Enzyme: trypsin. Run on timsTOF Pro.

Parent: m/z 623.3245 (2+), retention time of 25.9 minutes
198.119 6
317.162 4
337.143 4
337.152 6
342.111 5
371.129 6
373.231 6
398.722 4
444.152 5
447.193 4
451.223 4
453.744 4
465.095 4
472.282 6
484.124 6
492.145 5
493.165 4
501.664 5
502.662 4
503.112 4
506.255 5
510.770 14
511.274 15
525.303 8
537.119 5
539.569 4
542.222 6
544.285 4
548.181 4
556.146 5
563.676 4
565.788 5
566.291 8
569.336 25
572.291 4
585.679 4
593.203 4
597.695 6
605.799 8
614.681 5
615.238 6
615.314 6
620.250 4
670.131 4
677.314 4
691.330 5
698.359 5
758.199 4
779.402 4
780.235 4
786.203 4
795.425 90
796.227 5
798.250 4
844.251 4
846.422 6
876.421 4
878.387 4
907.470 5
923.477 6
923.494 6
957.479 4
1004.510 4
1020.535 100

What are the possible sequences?
PQPQPEPTPVR (99%)

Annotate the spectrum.
m/z 198.119: a2
m/z 451.223: b4
m/z 472.282: y4
m/z 510.770: y9++
m/z 511.274: y9++ 13C
m/z 565.788: y10-H2O++
m/z 566.291: y10-NH3++
m/z 569.336: y5
m/z 677.314: b6
m/z 795.425: y7
m/z 923.494: y8
m/z 1020.535: y9

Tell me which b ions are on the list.
b4 and b6.

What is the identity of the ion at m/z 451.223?
You are looking at b4 at m/z 451.223, which corresponds to the first 4 residues (PQPQ), charge 1+.